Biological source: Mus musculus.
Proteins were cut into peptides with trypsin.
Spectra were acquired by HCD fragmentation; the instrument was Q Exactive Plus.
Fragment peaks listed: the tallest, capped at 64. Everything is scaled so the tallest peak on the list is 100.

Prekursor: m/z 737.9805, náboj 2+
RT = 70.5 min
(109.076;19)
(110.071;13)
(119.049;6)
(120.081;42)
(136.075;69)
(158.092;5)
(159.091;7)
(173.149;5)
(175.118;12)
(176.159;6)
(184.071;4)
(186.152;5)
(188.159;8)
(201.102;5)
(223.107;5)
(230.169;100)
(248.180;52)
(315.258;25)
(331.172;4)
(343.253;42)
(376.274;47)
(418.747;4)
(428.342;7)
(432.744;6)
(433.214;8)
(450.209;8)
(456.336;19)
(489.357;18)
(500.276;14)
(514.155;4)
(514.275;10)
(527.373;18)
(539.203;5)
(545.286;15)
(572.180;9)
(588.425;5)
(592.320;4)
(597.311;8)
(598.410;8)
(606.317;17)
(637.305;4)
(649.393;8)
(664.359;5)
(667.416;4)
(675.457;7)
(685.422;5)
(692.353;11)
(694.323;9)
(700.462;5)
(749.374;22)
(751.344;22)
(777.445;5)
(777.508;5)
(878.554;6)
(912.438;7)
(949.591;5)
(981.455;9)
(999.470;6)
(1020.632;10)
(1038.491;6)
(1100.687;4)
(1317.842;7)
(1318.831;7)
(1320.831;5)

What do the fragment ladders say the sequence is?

The uncharged mass of the precursor at m/z 737.9805 (2+) is 1473.946 Da.

y ions read from the C-terminal end; the starting point is water plus a proton (19.018):
y1 376.274: +357.256 = K(+229.16)
y2 489.357: +113.083 = L/I
y3 588.425: +99.068 = V
y4 675.457: +87.032 = S
From the last y ion up to MH+: 799.50 = an open gap

With a proton (1.007) as the starting point, the b ladder from the N-terminus reads:
b1 343.253: +342.246 = L/I with the terminal +229.16
b2 456.336: +113.083 = L/I
b3 527.373: +71.037 = A
b4 598.410: +71.037 = A

Between the cleavages of b 598.410 and y 675.457, by the precursor mass: 202.09 = possibly A + M, or T + T

Result: [+229.1629]-LLAA[202.09]SVLK[+229.1629], incomplete where a mass is shown. Any L could be I.

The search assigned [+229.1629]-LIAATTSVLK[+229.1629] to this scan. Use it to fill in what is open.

- TT: calculated 202.095, observed 202.09
The whole peptide comes to 1473.954 Da, against 1473.946 measured.

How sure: 0.99
Annotated peaks: 230.169 -> tag ion, 315.258 -> a1, 343.253 -> b1, 376.274 -> y1, 428.342 -> a2, 456.336 -> b2, 489.357 -> y2, 527.373 -> b3, 588.425 -> y3, 598.410 -> b4, 675.457 -> y4